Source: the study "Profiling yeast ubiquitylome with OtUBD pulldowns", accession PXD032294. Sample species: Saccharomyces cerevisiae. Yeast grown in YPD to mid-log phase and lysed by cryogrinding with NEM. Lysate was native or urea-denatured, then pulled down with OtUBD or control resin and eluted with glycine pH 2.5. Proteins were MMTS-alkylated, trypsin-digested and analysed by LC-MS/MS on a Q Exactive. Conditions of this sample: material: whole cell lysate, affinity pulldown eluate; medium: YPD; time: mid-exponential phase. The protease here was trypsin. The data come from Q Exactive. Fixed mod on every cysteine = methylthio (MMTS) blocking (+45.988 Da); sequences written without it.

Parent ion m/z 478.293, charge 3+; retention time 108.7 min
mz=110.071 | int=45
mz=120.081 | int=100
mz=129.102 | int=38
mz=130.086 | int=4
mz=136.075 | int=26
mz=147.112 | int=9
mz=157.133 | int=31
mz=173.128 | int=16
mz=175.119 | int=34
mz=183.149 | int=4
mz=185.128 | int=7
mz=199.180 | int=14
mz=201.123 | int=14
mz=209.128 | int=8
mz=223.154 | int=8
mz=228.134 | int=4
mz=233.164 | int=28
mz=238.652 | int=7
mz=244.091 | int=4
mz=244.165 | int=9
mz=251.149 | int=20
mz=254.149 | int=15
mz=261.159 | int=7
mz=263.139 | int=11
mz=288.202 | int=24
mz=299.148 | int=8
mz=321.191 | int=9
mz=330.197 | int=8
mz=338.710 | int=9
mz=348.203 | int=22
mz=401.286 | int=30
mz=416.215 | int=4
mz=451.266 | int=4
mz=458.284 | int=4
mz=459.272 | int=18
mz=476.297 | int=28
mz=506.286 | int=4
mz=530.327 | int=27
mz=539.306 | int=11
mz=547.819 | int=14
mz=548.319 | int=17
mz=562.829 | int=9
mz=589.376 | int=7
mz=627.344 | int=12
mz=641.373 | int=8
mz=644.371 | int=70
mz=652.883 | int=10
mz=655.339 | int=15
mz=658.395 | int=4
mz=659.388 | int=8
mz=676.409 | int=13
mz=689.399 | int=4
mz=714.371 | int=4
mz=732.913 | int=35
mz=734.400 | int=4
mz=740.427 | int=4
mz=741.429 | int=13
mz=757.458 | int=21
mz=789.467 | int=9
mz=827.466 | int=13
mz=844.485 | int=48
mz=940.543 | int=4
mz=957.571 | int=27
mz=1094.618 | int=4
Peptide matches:
- KPLHLSLNEIIR, 0.99
Modified residues: none; Calculated mass: 1431.8562 Da; Intensity explained: 59%; Cleavages seen: 10 of 11; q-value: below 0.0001; Protein: Transmembrane 9 superfamily member 3 (TMN3, P40071); Protein positions: 95-106; Organism: Saccharomyces cerevisiae; Precursor neutral mass: 1431.857 Da; Order not shown by the fragments: P2-L3
Peak identities:
110.071 Imm-H
173.128 LS-CO internal
175.119 y1+
201.123 LS internal
209.128 b2-NH3+
223.154 LH-CO internal
228.134 LN internal
238.652 b4++
244.091 NE internal
251.149 LH internal
288.202 y2+
330.197 b6-NH3++
338.710 b6++
348.203 PLH internal
401.286 y3+
451.266 LHLS internal
458.284 b4-H2O+
459.272 b4-NH3+
476.297 b4+
530.327 y4+
539.306 y9-NH3++
547.819 y9++
548.319 PLHLS internal
589.376 b5+
627.344 y5-NH3+
644.371 y5+
652.883 y11++
659.388 b6-NH3+
676.409 b6+
740.427 y6-NH3+
757.458 y6+
827.466 y7-NH3+
844.485 y7+
940.543 y8-NH3+
957.571 y8+